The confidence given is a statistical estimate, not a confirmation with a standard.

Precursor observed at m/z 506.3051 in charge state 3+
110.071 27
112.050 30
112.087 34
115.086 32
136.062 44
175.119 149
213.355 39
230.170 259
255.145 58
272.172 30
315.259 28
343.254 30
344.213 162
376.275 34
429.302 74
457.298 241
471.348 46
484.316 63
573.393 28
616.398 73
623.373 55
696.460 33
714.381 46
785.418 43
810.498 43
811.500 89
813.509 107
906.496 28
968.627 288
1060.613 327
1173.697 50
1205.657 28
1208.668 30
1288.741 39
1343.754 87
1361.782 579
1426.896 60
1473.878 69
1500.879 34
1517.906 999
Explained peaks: 1060.613: y7, 230.170: cleaved tag, 457.298: b2, 344.213: b1, 175.119: y1, 429.302: a2, 616.398: y3-17, 1173.697: y8, 714.381: b4, 785.418: b5, 112.087: immonium R-17
Candidate: [TMT6plex]-NIPC[Carbamidomethyl]AVTK[TMT6plex]R
Certainty: 99%
Chemical formula: C60[13C]8H119N17[15N]2O17S | Theoretical neutral mass: 1515.8961 Da | Intensity explained: 32% | From protein: Complement component C6 (C6, P13671) | Position in protein: 496-504 | Neutral mass: 1515.893 Da

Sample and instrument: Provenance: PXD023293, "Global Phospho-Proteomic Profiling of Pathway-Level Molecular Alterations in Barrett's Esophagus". Sample source (organism): Homo sapiens. Conditions of this sample: material: esophageal biopsy; multiplexed: Barrett's esophagus, paired adjacent normal and non-Barrett's control biopsies. Peptides were generated by digestion with trypsin. Spectrometer: Q Exactive HF-X. Fragment peaks have been charge-reduced to 1+ wherever their charge could be determined.